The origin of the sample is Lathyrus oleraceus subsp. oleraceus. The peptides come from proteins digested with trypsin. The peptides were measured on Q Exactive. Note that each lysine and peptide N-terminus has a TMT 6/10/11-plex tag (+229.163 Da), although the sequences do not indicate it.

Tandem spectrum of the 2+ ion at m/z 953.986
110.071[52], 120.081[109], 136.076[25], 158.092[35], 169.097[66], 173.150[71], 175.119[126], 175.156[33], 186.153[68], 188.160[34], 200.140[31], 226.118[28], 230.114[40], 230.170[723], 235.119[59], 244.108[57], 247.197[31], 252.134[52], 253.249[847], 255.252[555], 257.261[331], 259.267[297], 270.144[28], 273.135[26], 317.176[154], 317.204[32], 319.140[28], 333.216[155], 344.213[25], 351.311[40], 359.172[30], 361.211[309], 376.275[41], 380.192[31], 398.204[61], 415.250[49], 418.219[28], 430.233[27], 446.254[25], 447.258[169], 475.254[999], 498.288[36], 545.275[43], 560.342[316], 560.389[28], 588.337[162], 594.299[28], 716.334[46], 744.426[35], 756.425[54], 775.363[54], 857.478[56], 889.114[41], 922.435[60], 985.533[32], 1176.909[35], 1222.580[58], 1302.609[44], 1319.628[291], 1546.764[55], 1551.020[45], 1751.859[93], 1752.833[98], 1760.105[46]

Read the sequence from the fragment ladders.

A neutral mass of 1905.957 Da follows from the precursor at m/z 953.986 with charge 2+.

y series, C-terminal residue first, counted from water plus a proton (19.018):
y1 175.119: +156.101 = R
y3 418.219: +243.100 = a gap (could be D + Q, or E + N, or G + W, in either order)
y? 775.363: +357.144 = a stretch that the mass alone does not identify
y? 922.435: +147.072 = F
y? 1222.580: +300.145 = a stretch that the mass alone does not identify
y? 1319.628: +97.048 = P
Subtract the last y ion from the whole peptide (MH+): 587.34 = a stretch that the mass alone does not identify

b fragments, read from the N-terminus, starting with one proton (1.007):
b1 361.211: +360.204 = M with the terminal +229.16
b2 475.254: +114.043 = N
b3 588.337: +113.083 = L/I
b5 756.425: +168.088 = a gap (could be A + P, in either order)
b6 857.478: +101.053 = T
b7 985.533: +128.055 = Q
b? 1546.764: +561.231 = a stretch that the mass alone does not identify
MH+ minus water minus the last b ion: 342.19 = a gap (could be R + W, in either order)

Between the cleavages of b 756.425 and y 1222.580, by the precursor mass: 71.03 = A
Between the cleavages of b 1546.764 and y 418.219, by the precursor mass: 57.01 = G
Between the cleavages of b 1546.764 and y 175.119, by the precursor mass: 186.09 = W

These singly charged ions give only part of the sequence: MNLPATQF(357.144 Da)GWR. Any L could be I.

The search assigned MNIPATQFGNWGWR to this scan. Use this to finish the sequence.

357.144: GNW, 357.144 by calculation
Peptide mass: 1905.951 Da (calculated).

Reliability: high
Peak annotations:
y1 175.119
y3 418.219
y6 775.363
y7 922.435
y10 1222.580
y11 1319.628
b1 361.211
b2 475.254
b3 588.337
b5 756.425
b6 857.478
b7 985.533
b12 1546.764
y1-17 158.092
y11-17 1302.609
a1 333.216
a2 447.258
a3 560.342
int(PA) 169.097
int(TQ) 230.114
int(WG) 244.108
int(PAT-18) 252.134
int(PAT) 270.144
int(FGN) 319.140
int(PATQ) 398.204
int(PATQF) 545.275
F immonium 120.081
whole tag 230.170